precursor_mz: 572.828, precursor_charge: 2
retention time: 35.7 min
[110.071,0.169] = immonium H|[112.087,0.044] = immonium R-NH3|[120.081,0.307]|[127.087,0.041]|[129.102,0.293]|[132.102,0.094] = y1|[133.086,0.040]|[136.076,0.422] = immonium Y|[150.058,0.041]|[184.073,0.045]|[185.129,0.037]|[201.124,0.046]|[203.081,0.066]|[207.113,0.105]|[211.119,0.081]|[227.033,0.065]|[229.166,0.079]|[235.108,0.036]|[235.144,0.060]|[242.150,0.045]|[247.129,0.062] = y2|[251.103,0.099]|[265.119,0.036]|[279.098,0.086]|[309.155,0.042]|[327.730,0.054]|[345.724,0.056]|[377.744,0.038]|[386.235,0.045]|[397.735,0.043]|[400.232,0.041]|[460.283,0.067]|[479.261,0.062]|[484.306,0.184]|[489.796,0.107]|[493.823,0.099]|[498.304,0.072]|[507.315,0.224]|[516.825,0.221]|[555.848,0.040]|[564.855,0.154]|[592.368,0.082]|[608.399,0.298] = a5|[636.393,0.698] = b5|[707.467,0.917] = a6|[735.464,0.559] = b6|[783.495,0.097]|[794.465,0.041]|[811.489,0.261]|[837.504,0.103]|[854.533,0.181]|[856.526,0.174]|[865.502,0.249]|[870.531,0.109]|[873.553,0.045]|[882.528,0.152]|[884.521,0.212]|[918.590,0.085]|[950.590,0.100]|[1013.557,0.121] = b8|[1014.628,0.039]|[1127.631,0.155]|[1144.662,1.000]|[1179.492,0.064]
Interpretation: KRLTHVYDL
How sure: probable, 95%
Modifications: none | Molecular formula: C52H85N15O14 | Explained intensity: 35% | Cleavages seen: 4 of 8 | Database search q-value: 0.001 | From protein: DNA-directed RNA polymerase II subunit RPB1 (POLR2A, P24928) | Position in protein: 139-147 | Protein's organism: Homo sapiens | Precursor neutral mass: 1143.641 Da

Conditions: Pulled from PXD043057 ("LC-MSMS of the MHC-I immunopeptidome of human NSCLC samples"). The sample derives from Homo sapiens. Sample conditions: material: lung tumor tissue; clinical group: non-small cell lung carcinoma; extract: MHC class I immunoprecipitation (W6/32), eluted peptides. The peptides were analyzed without enzymatic digestion. Spectrometer: orbitrap.